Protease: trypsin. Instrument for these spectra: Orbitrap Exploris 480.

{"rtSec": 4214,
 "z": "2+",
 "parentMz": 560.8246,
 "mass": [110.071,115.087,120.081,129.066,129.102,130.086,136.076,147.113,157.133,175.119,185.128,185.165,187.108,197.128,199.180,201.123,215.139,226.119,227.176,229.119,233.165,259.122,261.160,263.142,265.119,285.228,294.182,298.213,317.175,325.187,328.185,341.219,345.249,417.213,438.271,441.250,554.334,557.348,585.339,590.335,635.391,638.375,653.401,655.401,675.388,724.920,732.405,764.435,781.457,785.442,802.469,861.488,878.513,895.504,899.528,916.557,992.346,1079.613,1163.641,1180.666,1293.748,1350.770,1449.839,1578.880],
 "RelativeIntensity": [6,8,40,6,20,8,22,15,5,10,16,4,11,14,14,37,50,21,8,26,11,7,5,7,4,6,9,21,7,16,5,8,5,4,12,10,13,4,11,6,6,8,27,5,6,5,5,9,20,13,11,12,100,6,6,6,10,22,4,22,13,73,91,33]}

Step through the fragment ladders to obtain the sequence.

Neutral mass 1119.635 Da (precursor m/z 560.8246, 2+).

y series, read from the C-terminus, starting from water plus a proton (19.018):
y1 147.113: +128.095 = K
y2 294.182: +147.069 = F
y3 441.250: +147.068 = F
y4 554.334: +113.084 = L/I
y5 653.401: +99.067 = V
y6 781.457: +128.056 = Q
y7 878.513: +97.056 = P
End of the y ladder to MH+: 242.13 = a gap that could be E + L/I, or K + N

Combined: <242.13>PQVLFFK. These steps give only the mass of each gap. Leu and Ile weigh the same, so both are written L.

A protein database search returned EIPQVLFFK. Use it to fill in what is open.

242.13 = EI (calculated 242.127)
Its calculated mass is 1119.633 Da, and the precursor gives 1119.635.

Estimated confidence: 0.99
Fragment ions: 120.081 = imm. F; 129.102 = y1-H2O; 130.086 = y1-NH3; 147.113 = y1; 215.139 = a2; 294.182 = y2; 325.187 = int(PQV); 341.219 = int(QVL); 438.271 = int(IPQV); 441.250 = y3; 554.334 = y4; 585.339 = int(PQVLF); 653.401 = y5; 732.405 = int(PQVLFF); 764.435 = y6-NH3; 781.457 = y6; 861.488 = y7-NH3; 878.513 = y7